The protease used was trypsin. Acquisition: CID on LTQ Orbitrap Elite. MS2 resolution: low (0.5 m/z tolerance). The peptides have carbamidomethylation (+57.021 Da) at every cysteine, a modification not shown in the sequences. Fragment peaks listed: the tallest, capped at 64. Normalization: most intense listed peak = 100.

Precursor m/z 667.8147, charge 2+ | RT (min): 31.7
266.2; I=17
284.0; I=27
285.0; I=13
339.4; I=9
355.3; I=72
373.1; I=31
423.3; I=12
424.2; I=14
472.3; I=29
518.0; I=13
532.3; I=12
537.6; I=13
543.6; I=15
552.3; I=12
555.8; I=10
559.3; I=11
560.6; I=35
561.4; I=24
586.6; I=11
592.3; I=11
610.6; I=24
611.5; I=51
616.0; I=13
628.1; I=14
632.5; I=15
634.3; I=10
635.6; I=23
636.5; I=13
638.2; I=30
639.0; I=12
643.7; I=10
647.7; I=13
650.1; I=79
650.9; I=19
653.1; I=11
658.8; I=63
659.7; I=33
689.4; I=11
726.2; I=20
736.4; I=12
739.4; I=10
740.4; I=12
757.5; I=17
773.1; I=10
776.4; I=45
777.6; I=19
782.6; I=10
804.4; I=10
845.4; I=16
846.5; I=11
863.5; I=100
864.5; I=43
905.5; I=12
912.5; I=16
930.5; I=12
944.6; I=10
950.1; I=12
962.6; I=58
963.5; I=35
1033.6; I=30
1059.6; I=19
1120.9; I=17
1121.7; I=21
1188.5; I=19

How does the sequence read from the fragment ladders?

Neutral mass 1333.615 Da (precursor m/z 667.8147, 2+).

We read the y series from the C-terminus, starting from water plus a proton (19.018):
y? 423.3: +404.3 = an open gap
y? 560.6: +137.3 = H
y? 689.4: +128.8 = E
y? 776.4: +87.0 = S
y? 863.5: +87.1 = S
y? 962.6: +99.1 = V
y? 1033.6: +71.0 = A
From: last y ion; to: whole peptide (MH+); difference: 301.0 = possibly D + W

Stepping through the b ions from the N-terminus, beginning from a proton (1.007):
b? 373.1: +372.1 = a mass that would fit W + W
b? 472.3: +99.2 = V
b? 559.3: +87.0 = S
b? 912.5: +353.2 = an open gap
b? 1059.6: +147.1 = F
b? 1188.5: +128.9 = E
Subtract the last b ion from the whole peptide (MH+, less water): 128.1 = K/Q

The steps fix [gap 301.0]AVSSEHFE(K/Q), where a mass stands for residues that they leave open.

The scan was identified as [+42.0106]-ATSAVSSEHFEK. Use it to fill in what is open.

[+42.0106]-ATS weighs 301.127, for the gap of 301.0.
The whole peptide comes to 1333.615 Da, against 1333.615 measured.

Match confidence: near certain
Identified fragments: 423.3: y3 +FEK | 560.6: y4 +H | 689.4: y5 +E | 776.4: y6 +S | 863.5: y7 +S | 962.6: y8 +V | 1033.6: y9 +A | 611.5: y11(2+) +TS | 373.1: b4 | 472.3: b5 +V | 559.3: b6 +S | 912.5: b9 +SEH | 1059.6: b10 +F | 1188.5: b11 +E | 845.4: y7-H2O | 355.3: b4-H2O | 757.5: b8-H2O | 658.8: p-H2O(2+) | 777.6: y6 iso1 | 846.5: y7-H2O iso1 | 864.5: y7 iso1 | 963.5: y8 iso1